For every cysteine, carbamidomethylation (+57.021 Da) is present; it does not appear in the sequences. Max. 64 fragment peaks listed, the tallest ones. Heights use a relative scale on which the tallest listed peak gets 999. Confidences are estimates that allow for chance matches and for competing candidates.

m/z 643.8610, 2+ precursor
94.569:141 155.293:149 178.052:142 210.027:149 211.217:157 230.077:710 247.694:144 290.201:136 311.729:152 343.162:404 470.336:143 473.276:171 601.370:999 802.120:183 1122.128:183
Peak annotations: 601.37 -> y5, 230.08 -> b2, 343.16 -> b3
Plausible peptides:
1. DNLFPVPPLFK	90%
Mods: none
Calculated monoisotopic mass: 1285.7071 Da
Precursor mass error: +0.3 ppm
Intensity explained: 53%
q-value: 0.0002

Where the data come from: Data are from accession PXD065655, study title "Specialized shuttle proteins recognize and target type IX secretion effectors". This one is from Flavobacterium johnsoniae. Conditions of this sample: strain: CJ1827 (streptomycin-resistant derivative of ATCC 17061); material: cell lysate; medium: Casitone Yeast Extract (CYE); extract: anti-GFP co-immunoprecipitation after DSSO cross-linking. Digested with trypsin. The instrument used was Q Exactive Plus. Note that fragments of known charge are reported as if singly charged.